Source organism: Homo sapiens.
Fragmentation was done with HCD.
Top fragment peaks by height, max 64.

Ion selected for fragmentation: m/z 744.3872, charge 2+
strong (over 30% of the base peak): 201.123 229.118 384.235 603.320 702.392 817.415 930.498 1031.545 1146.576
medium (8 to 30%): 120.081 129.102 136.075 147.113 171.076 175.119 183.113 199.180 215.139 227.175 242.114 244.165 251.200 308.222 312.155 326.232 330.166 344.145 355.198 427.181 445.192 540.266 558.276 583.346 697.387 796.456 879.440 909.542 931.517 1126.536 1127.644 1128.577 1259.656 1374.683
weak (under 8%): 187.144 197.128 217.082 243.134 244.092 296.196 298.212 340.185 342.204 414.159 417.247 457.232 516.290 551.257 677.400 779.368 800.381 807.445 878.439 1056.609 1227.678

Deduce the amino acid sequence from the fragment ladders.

The neutral mass calculated from the precursor m/z 744.3872 and charge 2+ is 1486.760 Da.

Here is the y series, read from the C-terminus and starting from water plus a proton (19.018):
y1 175.119: +156.101 = R
y? 516.290: +341.171 = a gap of unknown composition
y? 603.320: +87.030 = S
y? 702.392: +99.072 = V
y? 817.415: +115.023 = D
y? 930.498: +113.083 = L/I
y? 1031.545: +101.047 = T
y? 1146.576: +115.031 = D
y? 1259.656: +113.080 = L/I
y? 1374.683: +115.027 = D
What remains between the final y ion and the whole peptide (MH+)? 113.08 = L/I

The b ladder begins at 1.007 (a proton) and is read from the N-terminus:
b2 229.118: +228.111 = possibly D + L/I, or E + V, or M + P
b3 342.204: +113.086 = L/I
b4 457.232: +115.028 = D
b5 558.276: +101.044 = T

Reading, N- to C-terminus: LDLDTLDVS[341.171 Da]R (unresolved stretches are given as masses). Mass does not tell L from I, so L stands for either.

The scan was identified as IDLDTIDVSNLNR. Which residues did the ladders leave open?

341.171: NLN, 341.170 by calculation
Total: 1486.763 Da calculated, 1486.760 Da from the precursor.

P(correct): 99%
Fragment assignments:
y1: 175.119
int(TI-28): 187.144
int(TI-18): 197.128
a2: 201.123
int(TI): 215.139
int(DT): 217.082
b2: 229.118
int(LDT-18): 312.155
int(LDT): 330.166
b3: 342.204
int(DLD): 344.145
y3-18: 384.235
int(DLDT): 445.192
b4: 457.232
y4: 516.290
b5-18: 540.266
b5: 558.276
y5: 603.320
y6: 702.392
y7-17: 800.381
y7: 817.415
y8: 930.498
y9: 1031.545
y10: 1146.576
y11: 1259.656
y12: 1374.683